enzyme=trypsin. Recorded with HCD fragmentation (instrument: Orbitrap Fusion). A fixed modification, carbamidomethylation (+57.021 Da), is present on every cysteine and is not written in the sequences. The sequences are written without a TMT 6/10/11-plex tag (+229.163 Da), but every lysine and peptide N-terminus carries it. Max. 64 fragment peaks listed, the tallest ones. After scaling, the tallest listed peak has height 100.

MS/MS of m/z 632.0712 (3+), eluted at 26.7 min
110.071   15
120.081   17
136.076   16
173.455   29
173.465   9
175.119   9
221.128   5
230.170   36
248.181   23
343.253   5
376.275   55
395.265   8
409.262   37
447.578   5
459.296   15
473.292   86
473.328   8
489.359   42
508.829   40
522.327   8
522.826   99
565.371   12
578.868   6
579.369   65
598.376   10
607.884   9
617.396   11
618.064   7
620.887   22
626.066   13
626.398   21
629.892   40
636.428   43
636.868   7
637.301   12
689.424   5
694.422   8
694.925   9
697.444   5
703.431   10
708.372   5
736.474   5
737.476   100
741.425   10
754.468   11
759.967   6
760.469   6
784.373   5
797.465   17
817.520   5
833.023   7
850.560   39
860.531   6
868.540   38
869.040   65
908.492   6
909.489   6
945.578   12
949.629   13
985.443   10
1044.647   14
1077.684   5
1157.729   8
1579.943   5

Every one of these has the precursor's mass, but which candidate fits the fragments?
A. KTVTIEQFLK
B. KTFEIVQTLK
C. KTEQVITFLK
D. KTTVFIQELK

The peptide is KTEQVITFLK (C). Count the b and y ions that match: 6 for A, 6 for B, 18 for C and 5 for D.

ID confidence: 99%
Labelled peaks: 120.081 [imm F]; 230.170 [cleaved tag]; 376.275 [y1]; 409.262 [b3^2]; 473.292 [b4^2]; 489.359 [y2]; 522.826 [b5^2]; 579.369 [b6^2]; 620.887 [b7-H2O^2]; 626.066 [prec-H2O^3]; 626.398 [prec-NH3^3]; 629.892 [b7^2]; 636.428 [y3]; 694.422 [b8-H2O^2]; 694.925 [b8-H2O^2 isotope]; 703.431 [b8^2]; 737.476 [y4]; 759.967 [b9^2]; 760.469 [b9^2 isotope]; 817.520 [b3]; 850.560 [y5]; 945.578 [b4]; 949.629 [y6]; 1044.647 [b5]; 1077.684 [y7]; 1157.729 [b6]
Probably co-isolated: YEDFSNLGTTHLLR [z=3] - 175.119 [y1]; 637.301 [b3]; 784.373 [b4]; 797.465 [y7]; 985.443 [b6]